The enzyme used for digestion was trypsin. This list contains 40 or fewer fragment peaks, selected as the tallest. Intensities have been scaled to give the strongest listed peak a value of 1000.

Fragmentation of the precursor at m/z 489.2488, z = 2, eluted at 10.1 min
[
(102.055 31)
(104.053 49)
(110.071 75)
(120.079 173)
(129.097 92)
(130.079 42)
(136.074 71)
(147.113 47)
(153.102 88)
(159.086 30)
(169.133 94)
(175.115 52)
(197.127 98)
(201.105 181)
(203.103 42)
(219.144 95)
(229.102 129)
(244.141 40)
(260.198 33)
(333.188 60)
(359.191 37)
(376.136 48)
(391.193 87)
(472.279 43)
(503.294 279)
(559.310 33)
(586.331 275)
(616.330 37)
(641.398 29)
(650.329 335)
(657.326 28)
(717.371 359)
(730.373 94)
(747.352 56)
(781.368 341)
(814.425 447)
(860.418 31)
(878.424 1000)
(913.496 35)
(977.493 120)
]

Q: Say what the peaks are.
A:
- 333.188: y3
- 503.294: y5
- 650.329: y6
- 781.368: y7
- 391.193: y7++
- 878.424: y8
- 197.127: b2
- 586.331: y6-CH4SO
- 717.371: y7-CH4SO
- 359.191: y7-CH4SO++
- 814.425: y8-CH4SO
- 860.418: y8-H2O
- 169.133: a2
- 977.493: parent
- 201.105: int(PM-CO)
- 229.102: int(PM)
- 376.136: int(PMM[Oxidation])
- 104.053: imm M

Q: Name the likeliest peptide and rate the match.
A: VPMM[Oxidation]GITGR - very high, 99%